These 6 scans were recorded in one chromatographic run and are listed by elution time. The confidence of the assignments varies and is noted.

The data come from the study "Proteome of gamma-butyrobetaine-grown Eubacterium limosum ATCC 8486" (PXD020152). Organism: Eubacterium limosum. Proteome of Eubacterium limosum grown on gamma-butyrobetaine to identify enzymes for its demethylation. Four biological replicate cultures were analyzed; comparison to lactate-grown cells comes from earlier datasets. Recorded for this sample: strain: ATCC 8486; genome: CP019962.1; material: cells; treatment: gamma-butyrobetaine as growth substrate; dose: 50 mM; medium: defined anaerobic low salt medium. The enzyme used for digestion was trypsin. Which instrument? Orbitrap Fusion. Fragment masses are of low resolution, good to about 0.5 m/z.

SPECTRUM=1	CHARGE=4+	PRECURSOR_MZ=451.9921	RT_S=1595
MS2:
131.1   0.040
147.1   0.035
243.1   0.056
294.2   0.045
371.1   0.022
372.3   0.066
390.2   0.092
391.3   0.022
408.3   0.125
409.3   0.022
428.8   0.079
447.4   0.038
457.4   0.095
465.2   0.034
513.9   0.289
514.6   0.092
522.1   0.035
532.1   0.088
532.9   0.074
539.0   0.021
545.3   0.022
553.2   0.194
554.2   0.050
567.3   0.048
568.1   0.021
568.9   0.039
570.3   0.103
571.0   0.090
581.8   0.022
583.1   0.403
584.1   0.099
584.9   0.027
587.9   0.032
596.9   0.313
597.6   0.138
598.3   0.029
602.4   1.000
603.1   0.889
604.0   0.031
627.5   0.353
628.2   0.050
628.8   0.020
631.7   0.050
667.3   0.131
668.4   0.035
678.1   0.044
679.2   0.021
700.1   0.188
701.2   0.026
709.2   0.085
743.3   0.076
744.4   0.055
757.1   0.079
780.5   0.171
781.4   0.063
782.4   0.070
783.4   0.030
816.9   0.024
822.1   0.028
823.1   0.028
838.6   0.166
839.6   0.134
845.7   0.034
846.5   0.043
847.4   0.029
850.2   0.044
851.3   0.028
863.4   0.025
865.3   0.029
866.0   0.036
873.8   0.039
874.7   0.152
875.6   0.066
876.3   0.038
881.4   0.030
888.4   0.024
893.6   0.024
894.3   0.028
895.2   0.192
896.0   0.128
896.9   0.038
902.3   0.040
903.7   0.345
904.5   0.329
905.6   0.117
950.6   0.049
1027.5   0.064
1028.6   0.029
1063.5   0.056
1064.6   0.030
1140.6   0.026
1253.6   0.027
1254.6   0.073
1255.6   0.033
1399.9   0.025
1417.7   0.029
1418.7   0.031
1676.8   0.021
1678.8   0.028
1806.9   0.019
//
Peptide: no peptide assigned

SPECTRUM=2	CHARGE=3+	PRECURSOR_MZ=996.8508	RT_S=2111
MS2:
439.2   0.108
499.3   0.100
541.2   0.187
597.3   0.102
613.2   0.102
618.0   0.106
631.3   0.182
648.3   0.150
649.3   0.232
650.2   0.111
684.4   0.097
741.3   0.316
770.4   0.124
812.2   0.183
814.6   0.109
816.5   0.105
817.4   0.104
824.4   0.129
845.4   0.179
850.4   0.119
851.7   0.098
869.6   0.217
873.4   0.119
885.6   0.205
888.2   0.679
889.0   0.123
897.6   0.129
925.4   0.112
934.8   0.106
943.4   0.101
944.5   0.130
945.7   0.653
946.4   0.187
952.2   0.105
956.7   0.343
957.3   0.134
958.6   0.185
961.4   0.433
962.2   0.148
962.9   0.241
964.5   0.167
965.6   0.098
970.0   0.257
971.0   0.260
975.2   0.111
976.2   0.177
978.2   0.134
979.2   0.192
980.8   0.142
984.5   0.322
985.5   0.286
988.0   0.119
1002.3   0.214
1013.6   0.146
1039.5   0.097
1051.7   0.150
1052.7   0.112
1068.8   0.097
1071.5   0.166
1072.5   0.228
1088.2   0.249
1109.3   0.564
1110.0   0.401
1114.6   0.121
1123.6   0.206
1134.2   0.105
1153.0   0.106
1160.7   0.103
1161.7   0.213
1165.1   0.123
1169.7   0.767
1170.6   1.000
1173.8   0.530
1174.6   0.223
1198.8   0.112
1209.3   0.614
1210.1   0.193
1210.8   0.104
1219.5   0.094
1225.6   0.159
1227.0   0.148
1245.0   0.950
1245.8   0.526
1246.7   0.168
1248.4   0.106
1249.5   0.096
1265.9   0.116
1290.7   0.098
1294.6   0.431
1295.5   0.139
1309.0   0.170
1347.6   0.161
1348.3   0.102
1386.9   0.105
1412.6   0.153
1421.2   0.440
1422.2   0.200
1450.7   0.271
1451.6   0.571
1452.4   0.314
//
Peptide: no confident match

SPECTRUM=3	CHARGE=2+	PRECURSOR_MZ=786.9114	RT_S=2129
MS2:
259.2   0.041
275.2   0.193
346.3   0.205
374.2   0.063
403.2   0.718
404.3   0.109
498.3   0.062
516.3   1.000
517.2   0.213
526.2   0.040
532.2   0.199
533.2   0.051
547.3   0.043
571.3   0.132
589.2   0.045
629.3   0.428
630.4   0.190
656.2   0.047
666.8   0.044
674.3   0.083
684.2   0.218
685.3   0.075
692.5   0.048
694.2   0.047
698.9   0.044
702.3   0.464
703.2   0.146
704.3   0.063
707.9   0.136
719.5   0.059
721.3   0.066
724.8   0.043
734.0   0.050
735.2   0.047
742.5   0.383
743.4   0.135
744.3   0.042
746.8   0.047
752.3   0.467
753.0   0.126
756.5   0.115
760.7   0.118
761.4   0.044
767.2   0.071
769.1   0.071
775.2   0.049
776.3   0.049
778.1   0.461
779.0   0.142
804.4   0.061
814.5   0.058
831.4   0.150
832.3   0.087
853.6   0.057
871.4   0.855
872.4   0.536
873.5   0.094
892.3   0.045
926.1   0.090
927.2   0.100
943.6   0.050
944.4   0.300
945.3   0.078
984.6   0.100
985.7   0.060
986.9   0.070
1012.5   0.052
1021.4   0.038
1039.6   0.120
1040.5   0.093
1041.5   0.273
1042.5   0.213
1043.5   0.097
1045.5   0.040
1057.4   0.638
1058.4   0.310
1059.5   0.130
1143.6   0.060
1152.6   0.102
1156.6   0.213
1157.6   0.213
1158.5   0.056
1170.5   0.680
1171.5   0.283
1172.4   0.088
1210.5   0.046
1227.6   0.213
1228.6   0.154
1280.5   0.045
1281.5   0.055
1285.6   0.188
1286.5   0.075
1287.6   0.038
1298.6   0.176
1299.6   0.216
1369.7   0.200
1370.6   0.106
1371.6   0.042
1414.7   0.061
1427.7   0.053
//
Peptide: no confident match

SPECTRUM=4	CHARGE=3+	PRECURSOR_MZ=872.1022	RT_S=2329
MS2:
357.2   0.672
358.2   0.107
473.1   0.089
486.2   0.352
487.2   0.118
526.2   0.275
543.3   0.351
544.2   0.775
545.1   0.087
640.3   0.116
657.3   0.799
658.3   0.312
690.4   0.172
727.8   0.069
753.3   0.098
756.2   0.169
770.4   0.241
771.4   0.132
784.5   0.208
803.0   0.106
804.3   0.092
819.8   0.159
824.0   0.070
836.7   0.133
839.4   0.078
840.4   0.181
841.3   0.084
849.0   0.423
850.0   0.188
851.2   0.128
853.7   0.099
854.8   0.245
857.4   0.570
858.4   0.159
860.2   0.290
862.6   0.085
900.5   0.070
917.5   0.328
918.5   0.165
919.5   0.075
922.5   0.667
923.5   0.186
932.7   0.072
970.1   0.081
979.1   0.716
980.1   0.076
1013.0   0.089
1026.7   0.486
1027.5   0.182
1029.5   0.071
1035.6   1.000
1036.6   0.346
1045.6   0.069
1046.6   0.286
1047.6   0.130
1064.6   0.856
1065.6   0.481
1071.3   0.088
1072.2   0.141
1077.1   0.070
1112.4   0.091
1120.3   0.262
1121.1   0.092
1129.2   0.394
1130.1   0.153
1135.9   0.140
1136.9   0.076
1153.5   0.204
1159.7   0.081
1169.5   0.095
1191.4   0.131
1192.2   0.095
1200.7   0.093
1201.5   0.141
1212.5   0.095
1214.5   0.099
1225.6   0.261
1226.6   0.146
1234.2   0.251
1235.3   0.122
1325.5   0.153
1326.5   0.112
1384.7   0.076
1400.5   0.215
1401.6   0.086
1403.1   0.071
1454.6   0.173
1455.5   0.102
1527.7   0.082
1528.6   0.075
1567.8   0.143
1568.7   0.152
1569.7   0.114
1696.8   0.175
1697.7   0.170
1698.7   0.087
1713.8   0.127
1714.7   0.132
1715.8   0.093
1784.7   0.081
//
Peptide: unassigned

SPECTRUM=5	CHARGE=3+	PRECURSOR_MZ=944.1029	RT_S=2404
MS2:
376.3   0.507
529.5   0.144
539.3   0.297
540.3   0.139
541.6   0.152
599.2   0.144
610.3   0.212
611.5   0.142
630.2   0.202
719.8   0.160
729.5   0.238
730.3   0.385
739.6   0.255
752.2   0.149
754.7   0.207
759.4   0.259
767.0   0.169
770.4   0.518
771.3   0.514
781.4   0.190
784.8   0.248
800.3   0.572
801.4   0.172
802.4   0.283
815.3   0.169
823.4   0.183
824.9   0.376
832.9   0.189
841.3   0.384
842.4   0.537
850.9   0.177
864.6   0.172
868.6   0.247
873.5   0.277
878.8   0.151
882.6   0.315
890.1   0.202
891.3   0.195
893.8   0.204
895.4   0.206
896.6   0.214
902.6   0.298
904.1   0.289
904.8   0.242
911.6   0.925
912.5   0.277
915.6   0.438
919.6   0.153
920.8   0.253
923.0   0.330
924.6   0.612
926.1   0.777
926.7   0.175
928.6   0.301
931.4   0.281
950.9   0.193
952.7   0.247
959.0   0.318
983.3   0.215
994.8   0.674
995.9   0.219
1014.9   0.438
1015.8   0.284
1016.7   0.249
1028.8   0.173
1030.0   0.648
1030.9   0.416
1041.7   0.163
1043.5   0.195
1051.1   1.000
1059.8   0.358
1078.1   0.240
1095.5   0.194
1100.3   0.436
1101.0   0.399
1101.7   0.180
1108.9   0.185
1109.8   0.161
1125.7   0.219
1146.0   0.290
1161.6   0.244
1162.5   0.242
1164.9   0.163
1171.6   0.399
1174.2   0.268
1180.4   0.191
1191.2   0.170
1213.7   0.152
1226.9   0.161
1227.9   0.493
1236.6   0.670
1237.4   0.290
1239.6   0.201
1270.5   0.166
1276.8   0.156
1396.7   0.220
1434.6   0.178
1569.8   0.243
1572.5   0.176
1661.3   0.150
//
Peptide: unidentified

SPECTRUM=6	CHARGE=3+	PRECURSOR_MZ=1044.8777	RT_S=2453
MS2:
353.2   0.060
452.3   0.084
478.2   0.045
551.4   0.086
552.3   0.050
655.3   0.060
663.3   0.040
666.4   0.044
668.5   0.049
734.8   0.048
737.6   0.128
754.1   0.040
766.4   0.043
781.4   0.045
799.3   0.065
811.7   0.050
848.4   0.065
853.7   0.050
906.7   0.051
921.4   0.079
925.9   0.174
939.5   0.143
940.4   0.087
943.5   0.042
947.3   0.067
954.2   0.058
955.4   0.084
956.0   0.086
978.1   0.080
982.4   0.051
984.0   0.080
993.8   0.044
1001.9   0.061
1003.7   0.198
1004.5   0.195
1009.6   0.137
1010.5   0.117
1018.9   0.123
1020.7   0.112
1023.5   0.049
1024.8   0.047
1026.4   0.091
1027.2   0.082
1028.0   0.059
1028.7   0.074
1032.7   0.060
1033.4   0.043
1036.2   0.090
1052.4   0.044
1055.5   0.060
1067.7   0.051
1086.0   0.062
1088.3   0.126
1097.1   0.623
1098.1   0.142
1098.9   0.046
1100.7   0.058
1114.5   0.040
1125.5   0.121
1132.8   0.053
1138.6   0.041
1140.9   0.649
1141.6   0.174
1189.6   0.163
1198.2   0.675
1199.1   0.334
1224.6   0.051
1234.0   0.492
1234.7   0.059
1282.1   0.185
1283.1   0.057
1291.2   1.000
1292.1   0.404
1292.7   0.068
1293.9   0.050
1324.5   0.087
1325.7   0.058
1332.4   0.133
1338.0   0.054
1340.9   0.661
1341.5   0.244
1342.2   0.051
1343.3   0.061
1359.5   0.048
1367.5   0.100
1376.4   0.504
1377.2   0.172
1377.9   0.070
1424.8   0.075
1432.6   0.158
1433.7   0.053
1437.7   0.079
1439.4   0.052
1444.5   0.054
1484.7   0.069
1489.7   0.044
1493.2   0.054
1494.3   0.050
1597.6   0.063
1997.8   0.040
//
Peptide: unidentified